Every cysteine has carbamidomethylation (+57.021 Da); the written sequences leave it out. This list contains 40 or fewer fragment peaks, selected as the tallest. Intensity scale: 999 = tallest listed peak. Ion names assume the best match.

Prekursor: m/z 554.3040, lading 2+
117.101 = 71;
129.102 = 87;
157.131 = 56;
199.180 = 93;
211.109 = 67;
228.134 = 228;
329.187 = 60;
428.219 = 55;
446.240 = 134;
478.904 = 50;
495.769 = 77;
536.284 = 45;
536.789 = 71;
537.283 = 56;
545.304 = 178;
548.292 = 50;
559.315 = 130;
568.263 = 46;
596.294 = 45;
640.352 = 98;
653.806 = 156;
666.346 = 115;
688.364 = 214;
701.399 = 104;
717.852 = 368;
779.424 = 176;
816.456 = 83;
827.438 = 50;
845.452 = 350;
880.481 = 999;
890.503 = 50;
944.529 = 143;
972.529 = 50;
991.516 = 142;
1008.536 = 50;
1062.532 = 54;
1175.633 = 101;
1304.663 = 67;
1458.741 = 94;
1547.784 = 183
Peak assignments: y5 (666.35); y6 +I (779.42); y7 +T (880.48); y8 +Q (1008.54); b2 +VQ (228.13); b3 +T (329.19); y1-H2O (129.10); y8-NH3 (991.52); y8-H2O++ (495.77); b2-NH3 (211.11); p-H2O++ (545.30)
Proposed sequence: VQTIENLYK [95%]
Elemental formula: C50H82N12O16
Precursor error: -3.4 ppm
Cleavages seen: 4 of 8
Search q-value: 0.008

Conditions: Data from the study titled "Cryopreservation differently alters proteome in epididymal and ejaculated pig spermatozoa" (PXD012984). Organism of origin: Sus scrofa domesticus. Sperm pellets extracted in urea/thiourea/CHAPS buffer, cleaned by 1D SDS-PAGE, in-gel trypsin digestion; nanoLC C18 180 min gradient on TripleTOF 5600, data-dependent acquisition for the spectral library and SWATH for quantification. Sample details: material: spermatozoa. Protein cleavage by trypsin. Measured on TripleTOF 5600.